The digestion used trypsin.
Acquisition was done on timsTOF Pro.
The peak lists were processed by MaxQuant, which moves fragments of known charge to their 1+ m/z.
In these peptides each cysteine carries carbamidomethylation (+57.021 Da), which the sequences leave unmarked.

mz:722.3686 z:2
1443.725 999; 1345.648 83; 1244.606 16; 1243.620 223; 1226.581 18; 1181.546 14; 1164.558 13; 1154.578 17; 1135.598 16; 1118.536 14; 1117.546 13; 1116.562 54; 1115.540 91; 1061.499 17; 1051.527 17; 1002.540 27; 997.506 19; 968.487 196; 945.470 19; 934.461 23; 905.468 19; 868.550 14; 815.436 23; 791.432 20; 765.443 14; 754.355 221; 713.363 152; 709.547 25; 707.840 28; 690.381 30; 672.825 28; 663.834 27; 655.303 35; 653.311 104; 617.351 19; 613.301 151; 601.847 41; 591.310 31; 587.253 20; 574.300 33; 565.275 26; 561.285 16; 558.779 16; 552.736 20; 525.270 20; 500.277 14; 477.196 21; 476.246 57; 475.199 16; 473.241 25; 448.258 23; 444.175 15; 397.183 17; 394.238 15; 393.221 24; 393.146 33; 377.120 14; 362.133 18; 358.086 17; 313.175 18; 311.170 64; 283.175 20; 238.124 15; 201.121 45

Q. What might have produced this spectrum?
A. VTQFK(hib)TMEFAR (good)

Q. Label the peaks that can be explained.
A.
201.12	b2+
311.17	b3-H2O+
393.22	y3+
448.26	a4+
476.25	b4+
591.31	int TQFK(hib)
613.30	y9-H2O++
653.31	y5+
663.83	y10-H2O++
672.83	y10++
690.38	b5+
713.36	precursor-H2O++
754.36	y6+
791.43	b6+
968.49	y7+
1051.53	b8+
1115.54	y8+
1181.55	b9-NH3+
1226.58	y9-NH3+
1243.62	y9+
1443.73	precursor+

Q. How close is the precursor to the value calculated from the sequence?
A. Error in ppm: -0.1 (calculated m/z 722.3687).

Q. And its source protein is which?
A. Microfibrillar-associated protein 3-like (Mfap3l, Q9D3X9), residues 222 to 232; the same sequence is also encoded elsewhere (other genes: 1).